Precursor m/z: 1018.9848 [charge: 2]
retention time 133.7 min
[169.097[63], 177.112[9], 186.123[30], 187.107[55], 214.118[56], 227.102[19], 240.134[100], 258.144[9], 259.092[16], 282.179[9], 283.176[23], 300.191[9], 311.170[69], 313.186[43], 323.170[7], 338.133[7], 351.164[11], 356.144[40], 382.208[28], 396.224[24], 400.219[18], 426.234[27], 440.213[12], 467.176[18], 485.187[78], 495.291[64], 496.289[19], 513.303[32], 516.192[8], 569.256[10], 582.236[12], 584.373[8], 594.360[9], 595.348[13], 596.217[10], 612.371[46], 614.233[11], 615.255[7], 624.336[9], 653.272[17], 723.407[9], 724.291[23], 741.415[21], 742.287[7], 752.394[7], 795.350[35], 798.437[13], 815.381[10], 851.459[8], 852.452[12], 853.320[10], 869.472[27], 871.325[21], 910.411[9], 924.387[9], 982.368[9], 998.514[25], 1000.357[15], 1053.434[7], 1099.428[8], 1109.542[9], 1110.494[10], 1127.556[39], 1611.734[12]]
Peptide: NVVSLVEGAEEPEEEPAAAP
Probability: 99%
Also possible: -
Modified residues: none; Error: -1.7 ppm; Share of listed intensity explained: 77%; Backbone bonds with an ion: 13 of 19; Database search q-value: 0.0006; Protein's organism: Chlamydomonas reinhardtii; Neutral mass: 2035.955 Da
Fragment ions:
[169.097[63] (y2-H2O), 177.112[9] (unknown), 186.123[30] (a2), 187.107[55] (y2), 214.118[56] (b2), 227.102[19] (int(EP)), 240.134[100] (y3-H2O), 258.144[9] (y3), 259.092[16] (int(EE)), 282.179[9] (int(VSL-H2O)), 283.176[23] (unknown), 300.191[9] (int(VSL)), 311.170[69] (y4-H2O), 313.186[43] (b3), 323.170[7] (unknown), 338.133[7] (int(EEP-H2O)), 351.164[11] (unknown), 356.144[40] (int(EEP)), 382.208[28] (b4-H2O), 396.224[24] (unknown), 400.219[18] (b4), 426.234[27] (y5), 440.213[12] (unknown), 467.176[18] (unknown), 485.187[78] (int(EEPE)), 495.291[64] (b5-H2O), 496.289[19] (unknown), 513.303[32] (b5), 516.192[8] (unknown), 569.256[10] (unknown), 582.236[12] (int(PEEEP)), 584.373[8] (a6), 594.360[9] (b6-H2O), 595.348[13] (b6-NH3), 596.217[10] (unknown), 612.371[46] (b6), 614.233[11] (unknown), 615.255[7] (unknown), 624.336[9] (unknown), 653.272[17] (unknown), 723.407[9] (b7-H2O), 724.291[23] (unknown), 741.415[21] (b7), 742.287[7] (unknown), 752.394[7] (unknown), 795.350[35] (y8-H2O), 798.437[13] (b8), 815.381[10] (unknown), 851.459[8] (b9-H2O), 852.452[12] (b9-NH3), 853.320[10] (unknown), 869.472[27] (b9), 871.325[21] (unknown), 910.411[9] (y9), 924.387[9] (unknown), 982.368[9] (unknown), 998.514[25] (b10), 1000.357[15] (unknown), 1053.434[7] (unknown), 1099.428[8] (unknown), 1109.542[9] (b11-H2O), 1110.494[10] (unknown), 1127.556[39] (b11), 1611.734[12] (b15)]

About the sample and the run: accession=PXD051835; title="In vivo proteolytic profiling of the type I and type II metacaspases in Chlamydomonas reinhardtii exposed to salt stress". Sampled organism(s): Chlamydomonas reinhardtii. Sample conditions: material: cells; extract: N-terminal peptides enriched by strong cation exchange; mix: wild type (light label) and metacaspase mutant (heavy label). Digestion protease: trypsin. Mass spectrometer Q Exactive HF, fragmentation HCD.